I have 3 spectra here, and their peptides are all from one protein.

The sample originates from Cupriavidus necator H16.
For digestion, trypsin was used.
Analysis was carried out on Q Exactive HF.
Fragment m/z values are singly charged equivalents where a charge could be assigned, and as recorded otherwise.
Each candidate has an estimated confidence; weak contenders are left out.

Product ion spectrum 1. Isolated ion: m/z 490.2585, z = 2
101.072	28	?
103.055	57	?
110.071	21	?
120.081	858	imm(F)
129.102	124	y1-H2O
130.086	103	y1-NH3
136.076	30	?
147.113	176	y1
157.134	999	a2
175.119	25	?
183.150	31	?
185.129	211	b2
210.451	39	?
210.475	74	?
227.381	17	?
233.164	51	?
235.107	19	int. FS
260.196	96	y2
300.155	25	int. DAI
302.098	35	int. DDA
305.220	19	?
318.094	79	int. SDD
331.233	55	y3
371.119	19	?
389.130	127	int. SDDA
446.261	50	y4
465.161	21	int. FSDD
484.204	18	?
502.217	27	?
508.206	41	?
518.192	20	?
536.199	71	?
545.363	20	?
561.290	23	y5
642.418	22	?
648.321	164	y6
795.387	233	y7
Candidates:
- ALFSDDAIK (99%)

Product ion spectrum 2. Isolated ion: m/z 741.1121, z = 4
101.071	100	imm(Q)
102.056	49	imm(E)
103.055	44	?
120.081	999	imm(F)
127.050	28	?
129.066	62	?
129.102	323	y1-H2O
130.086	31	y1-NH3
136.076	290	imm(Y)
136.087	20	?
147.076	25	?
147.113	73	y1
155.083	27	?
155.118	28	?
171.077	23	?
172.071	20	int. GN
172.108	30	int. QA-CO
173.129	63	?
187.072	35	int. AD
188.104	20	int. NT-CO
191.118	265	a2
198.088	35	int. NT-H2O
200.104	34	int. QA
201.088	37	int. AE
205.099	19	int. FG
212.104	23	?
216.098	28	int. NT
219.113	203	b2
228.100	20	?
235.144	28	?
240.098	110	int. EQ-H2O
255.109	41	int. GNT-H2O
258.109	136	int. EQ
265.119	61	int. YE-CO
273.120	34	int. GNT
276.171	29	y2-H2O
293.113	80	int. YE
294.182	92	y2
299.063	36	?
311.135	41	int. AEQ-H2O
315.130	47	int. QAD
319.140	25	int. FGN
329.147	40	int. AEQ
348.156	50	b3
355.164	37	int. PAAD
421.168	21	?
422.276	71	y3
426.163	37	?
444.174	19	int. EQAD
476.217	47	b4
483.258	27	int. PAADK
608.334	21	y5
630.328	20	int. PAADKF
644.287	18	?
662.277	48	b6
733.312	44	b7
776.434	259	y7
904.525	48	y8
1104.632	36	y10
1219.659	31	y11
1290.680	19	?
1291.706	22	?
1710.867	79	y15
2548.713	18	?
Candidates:
- FAEQADAFGNTVYEQADSLKPAADKFK (99%)

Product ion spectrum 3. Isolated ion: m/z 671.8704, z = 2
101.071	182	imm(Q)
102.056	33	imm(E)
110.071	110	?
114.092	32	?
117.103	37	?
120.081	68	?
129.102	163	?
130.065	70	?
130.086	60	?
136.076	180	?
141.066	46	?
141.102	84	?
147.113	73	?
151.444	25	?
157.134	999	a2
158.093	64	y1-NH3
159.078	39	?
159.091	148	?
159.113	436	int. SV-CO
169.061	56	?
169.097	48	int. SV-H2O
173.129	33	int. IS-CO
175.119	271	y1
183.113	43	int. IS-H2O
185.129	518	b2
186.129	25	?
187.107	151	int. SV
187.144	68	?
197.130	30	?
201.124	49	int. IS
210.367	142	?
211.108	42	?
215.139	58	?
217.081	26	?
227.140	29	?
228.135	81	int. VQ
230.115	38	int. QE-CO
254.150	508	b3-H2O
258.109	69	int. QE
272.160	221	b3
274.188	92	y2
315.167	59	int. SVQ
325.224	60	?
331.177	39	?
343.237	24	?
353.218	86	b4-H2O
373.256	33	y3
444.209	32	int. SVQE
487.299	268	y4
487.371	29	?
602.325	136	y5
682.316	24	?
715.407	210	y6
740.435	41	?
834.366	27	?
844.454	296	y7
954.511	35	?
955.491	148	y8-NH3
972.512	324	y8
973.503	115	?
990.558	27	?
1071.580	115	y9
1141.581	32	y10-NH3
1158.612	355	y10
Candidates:
- AISVQEIDNVVR (99%)

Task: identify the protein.
Periplasmic chaperone PpiD (H16_A1499, Q0KBJ0).

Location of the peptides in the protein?
AISVQEIDNVVR (49-60), FAEQADAFGNTVYEQADSLKPAADKFK (402-428), ALFSDDAIK (459-467).

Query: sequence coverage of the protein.
A total of 48 of 644 residues (7%).